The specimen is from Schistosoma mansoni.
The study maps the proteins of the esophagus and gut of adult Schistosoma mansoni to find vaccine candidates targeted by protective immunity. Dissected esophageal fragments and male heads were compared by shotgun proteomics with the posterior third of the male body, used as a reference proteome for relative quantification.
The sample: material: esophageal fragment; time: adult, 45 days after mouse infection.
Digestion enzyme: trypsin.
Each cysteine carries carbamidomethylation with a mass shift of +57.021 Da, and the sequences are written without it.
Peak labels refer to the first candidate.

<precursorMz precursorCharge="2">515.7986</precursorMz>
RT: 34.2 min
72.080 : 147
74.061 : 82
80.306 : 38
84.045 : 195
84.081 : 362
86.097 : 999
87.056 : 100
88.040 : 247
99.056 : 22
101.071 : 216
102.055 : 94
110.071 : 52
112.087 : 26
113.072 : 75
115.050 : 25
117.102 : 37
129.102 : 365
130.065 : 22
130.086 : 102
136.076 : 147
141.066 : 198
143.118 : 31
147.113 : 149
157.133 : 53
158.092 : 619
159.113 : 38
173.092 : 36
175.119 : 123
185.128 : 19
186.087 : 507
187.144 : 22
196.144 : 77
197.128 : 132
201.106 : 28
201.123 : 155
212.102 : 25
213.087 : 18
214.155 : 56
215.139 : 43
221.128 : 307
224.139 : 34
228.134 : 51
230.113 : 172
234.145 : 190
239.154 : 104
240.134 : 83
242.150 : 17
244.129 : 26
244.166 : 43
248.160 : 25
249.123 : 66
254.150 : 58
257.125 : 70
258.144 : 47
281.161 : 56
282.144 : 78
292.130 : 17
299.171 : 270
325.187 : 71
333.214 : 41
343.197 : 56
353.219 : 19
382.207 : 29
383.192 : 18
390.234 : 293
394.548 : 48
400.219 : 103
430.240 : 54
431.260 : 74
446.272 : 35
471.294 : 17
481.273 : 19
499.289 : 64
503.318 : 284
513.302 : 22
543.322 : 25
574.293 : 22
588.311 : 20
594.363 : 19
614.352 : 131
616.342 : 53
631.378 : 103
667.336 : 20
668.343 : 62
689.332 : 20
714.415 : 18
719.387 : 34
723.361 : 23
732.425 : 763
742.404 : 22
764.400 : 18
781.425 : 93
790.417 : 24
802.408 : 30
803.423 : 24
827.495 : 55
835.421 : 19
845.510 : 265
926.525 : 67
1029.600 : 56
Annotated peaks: 72.08 -> imm V; 74.06 -> imm T; 84.05 -> imm Q-NH3; 84.08 -> imm K-NH3; 86.10 -> imm L/I; 87.06 -> a1; 101.07 -> imm Q; 129.10 -> y1-H2O; 130.09 -> y1-NH3; 147.11 -> y1; 157.13 -> int. AI-CO; 158.09 -> a2; 185.13 -> int. AI; 186.09 -> b2; 187.14 -> int. IT-CO; 197.13 -> int. IT-H2O; 212.10 -> int. TQ-H2O; 214.16 -> int. QI-CO; 215.14 -> int. IT; 230.11 -> int. TQ; 234.15 -> y2; 242.15 -> int. QI; 244.13 -> int. GVS; 281.16 -> b3-H2O; 282.14 -> b3-NH3; 299.17 -> b3; 325.19 -> int. ITQ-H2O; 333.21 -> y3; 343.20 -> int. ITQ; 382.21 -> b4-H2O; 383.19 -> b4-NH3; 390.23 -> y4; 400.22 -> b4; 503.32 -> y5; 614.35 -> y6-NH3; 631.38 -> y6; 714.42 -> y7-H2O; 732.43 -> y7; 827.50 -> y8-H2O; 845.51 -> y8
Putative peptide: NAITQIGVSK (near certain)
Formula: C44H79N13O15; Monoisotopic mass: 1029.5819 Da; Precursor mass error: +0.8 ppm; Matched intensity: 68%; Bonds covered: 8 of 9; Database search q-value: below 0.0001; Protein's organism: Schistosoma mansoni; Precursor neutral mass: 1029.583 Da